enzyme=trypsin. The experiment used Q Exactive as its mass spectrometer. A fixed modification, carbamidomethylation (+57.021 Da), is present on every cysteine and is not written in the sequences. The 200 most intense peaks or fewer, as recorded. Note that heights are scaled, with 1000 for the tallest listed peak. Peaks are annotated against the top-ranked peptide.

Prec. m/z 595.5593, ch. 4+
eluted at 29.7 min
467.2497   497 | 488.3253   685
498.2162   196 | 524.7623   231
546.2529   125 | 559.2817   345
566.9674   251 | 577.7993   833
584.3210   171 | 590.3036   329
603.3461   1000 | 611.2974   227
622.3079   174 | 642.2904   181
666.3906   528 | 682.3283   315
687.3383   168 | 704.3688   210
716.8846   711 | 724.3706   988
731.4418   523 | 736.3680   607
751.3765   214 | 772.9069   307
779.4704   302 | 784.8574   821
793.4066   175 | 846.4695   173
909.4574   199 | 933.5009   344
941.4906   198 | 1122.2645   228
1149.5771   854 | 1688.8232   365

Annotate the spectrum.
{"488.33": "y4", "603.35": "y5 +D", "731.44": "y6 +K", "846.47": "y7 +D", "933.50": "y8 +S", "467.25": "y8^2", "524.76": "y9^2 +D", "1149.58": "y10 +T", "716.88": "y13^2 +GLI", "590.30": "y16^3 +AHQ", "941.49": "y17^2 +L", "724.37": "y20^3 +ASM", "577.80": "y21^4 +H", "498.22": "b5", "611.30": "b6 +L", "682.33": "b7 +A", "559.28": "b11^2"}

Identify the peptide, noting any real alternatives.
AHASMLAHQGLITDSDKDSILR (confidence 0.99)